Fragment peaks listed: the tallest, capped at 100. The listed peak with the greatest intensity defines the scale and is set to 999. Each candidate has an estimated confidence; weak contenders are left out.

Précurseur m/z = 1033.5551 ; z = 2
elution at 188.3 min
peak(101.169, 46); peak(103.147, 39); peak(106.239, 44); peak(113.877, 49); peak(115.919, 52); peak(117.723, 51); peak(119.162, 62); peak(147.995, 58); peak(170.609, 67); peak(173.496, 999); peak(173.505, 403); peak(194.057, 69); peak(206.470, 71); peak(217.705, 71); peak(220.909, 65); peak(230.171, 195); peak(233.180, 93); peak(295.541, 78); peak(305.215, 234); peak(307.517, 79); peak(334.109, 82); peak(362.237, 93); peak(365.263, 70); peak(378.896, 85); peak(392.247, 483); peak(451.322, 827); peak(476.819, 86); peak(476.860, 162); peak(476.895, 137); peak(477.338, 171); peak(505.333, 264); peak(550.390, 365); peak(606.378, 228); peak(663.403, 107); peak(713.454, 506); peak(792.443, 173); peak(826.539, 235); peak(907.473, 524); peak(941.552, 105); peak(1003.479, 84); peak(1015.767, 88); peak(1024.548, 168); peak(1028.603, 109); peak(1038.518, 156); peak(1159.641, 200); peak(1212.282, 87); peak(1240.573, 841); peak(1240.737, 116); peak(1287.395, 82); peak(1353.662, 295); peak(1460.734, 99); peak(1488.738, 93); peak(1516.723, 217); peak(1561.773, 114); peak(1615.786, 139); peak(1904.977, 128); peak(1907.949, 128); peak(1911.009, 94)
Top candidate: [TMTpro]-SITGEDMSDIYVK[TMTpro]
Confidence: 99%
Lower-ranked matches: nothing close
Modifications: a TMTpro tag on the N-terminus and a TMTpro tag on K13
Elemental formula: C78[13C]14H150N16[15N]4O30S
Calculated monoisotopic mass: 2065.0899 Da
Precursor mass error: +2.8 ppm
Explained intensity: 61%
Bond coverage: 11 of 12
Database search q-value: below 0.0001
Source protein: Myoferlin (Myof, Q69ZN7)
Organism: Mus musculus
Precursor neutral mass: 2065.096 Da
Order not shown by the fragments: S8-D9
Peak identities:
451.322,y1+
550.390,y2+
713.454,y3+
826.539,y4+
1028.603,y6+
1159.641,y7+
1460.734,y10+
1561.773,y11+
392.247,b1+
505.333,b2+
606.378,b3+
663.403,b4+
792.443,b5+
907.473,b6+
1038.518,b7+
1240.573,b9+
1353.662,b10+
1516.723,b11+
1615.786,b12+
477.338,a2+
1024.548,precursor-H2O++
334.109,internal DMS
305.215,cleaved tag

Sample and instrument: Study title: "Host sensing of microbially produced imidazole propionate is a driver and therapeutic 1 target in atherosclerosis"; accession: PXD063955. The sample was prepared from Mus musculus. Digestion: trypsin. Precursors were fragmented using HCD; instrument: Orbitrap Fusion.